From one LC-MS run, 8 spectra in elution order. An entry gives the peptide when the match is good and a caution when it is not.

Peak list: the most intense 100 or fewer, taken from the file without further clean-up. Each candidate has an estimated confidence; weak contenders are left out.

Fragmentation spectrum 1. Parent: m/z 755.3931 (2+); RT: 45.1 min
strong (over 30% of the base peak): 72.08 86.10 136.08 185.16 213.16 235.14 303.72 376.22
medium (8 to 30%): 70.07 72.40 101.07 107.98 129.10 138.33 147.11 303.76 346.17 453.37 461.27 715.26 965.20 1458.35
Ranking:
- VLYVTGEESASQVK 0.75
- other 0.25
Measured neutral mass: 1508.772 Da
Identified fragments:
m/z 147.11: y1
m/z 461.27: y4
m/z 213.16: b2
m/z 376.22: b3
m/z 129.10: y1-H2O
m/z 185.16: a2
m/z 72.08: immonium V
m/z 86.10: immonium L/I
m/z 101.07: immonium Q
m/z 136.08: immonium Y

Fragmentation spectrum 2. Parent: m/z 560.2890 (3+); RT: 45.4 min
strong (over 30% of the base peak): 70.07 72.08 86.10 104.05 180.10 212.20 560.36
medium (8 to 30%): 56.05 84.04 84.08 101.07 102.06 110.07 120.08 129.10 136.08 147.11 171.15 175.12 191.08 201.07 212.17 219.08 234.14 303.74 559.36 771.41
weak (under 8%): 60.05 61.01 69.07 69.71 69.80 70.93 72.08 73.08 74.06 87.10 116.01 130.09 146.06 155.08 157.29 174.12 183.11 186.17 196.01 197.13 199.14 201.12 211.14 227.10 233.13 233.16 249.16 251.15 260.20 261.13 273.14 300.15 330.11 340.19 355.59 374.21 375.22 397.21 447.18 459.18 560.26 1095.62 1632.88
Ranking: not identified
Measured neutral mass: 1677.845 Da

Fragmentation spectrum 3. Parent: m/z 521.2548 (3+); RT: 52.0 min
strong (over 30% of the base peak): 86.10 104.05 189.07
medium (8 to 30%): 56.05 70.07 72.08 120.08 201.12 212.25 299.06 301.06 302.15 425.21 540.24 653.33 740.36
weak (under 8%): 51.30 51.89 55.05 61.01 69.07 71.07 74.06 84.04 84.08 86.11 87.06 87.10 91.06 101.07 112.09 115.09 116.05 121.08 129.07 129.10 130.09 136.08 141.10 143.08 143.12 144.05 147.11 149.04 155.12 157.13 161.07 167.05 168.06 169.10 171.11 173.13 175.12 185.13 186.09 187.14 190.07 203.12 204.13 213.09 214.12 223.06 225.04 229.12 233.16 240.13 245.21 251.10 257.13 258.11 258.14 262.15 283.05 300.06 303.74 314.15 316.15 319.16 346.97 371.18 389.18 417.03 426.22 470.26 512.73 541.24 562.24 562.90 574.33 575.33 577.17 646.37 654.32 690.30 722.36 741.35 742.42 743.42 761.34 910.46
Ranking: unassigned
Measured neutral mass: 1560.743 Da
A peptide near this m/z would explain some peaks: AADLVNFAAGANEDGK (3+), giving b2 143.08, y1 147.11, y2 204.13, b3 258.11, y3 319.16, b5 470.26, y7 690.30, y8 761.34

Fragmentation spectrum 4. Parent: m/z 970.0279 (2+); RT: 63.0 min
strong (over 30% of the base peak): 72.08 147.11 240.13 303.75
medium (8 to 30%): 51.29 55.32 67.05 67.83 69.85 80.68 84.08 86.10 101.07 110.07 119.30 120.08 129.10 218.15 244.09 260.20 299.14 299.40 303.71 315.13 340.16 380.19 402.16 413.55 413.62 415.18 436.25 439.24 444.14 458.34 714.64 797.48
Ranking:
- GTVSAQDIADALPNGAVVLK 0.60
- other 0.40
Measured neutral mass: 1938.041 Da
Identified fragments:
m/z 147.11: y1
m/z 260.20: y2
m/z 458.34: y4
m/z 797.48: y8
m/z 129.10: y1-H2O
m/z 240.13: b3-H2O
m/z 315.13: internal-AQD
m/z 340.16: internal-PNGA
m/z 402.16: internal-SAQD
m/z 72.08: immonium V
m/z 84.08: immonium K-NH3
m/z 86.10: immonium L/I
m/z 101.07: immonium Q

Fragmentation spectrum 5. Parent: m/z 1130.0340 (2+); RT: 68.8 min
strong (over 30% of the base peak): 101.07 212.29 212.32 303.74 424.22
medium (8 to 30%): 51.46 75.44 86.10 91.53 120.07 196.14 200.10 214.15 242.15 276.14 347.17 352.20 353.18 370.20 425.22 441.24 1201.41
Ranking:
- QIQAFQPEEYWTLDSEFK 0.60
- other 0.40
Measured neutral mass: 2258.053 Da
Identified fragments:
m/z 242.15: b2
m/z 370.20: b3
m/z 441.24: b4
m/z 352.20: b3-H2O
m/z 353.18: b3-NH3
m/z 424.22: b4-NH3
m/z 101.07: a1
m/z 214.15: a2
m/z 347.17: internal-QAF
m/z 86.10: immonium L/I
m/z 425.22: b4-NH3 13C

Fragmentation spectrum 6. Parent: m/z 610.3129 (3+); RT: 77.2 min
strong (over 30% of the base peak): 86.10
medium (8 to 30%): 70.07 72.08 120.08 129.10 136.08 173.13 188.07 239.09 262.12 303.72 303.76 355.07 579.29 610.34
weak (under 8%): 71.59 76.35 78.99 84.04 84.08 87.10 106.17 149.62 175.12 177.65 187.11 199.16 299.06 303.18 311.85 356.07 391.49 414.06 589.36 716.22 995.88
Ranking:
- FNLYVNDLASLFEQR 0.75
- other 0.25
Measured neutral mass: 1827.917 Da
Identified fragments:
m/z 175.12: y1
m/z 303.18: y2
m/z 579.29: y4
m/z 262.12: b2
m/z 72.08: immonium V
m/z 84.04: immonium E-H2O
m/z 86.10: immonium L/I
m/z 120.08: immonium F
m/z 136.08: immonium Y
m/z 87.10: immonium L/I 13C

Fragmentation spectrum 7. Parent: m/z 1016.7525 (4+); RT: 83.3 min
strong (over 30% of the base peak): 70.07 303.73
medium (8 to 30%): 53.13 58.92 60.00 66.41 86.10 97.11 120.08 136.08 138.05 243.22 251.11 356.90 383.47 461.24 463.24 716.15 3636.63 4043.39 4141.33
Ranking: unknown
Measured neutral mass: 4062.981 Da

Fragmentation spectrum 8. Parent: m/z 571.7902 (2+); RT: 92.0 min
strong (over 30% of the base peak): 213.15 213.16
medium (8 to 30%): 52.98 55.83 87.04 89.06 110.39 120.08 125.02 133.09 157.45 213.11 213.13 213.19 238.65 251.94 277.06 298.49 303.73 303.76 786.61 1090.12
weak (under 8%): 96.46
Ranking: unassigned
Measured neutral mass: 1141.566 Da

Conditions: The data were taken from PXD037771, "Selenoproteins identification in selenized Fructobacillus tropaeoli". The analysed material came from Fructobacillus tropaeoli. The sample: strain: CRL 2034; material: cell-free extract; medium: MRSf; time: 24 h growth; extract: size-exclusion chromatography selenium peak fraction, trypsin digest. The digesting enzyme was trypsin. The peptide ions were fragmented by HCD; the mass spectrometer was Q Exactive HF.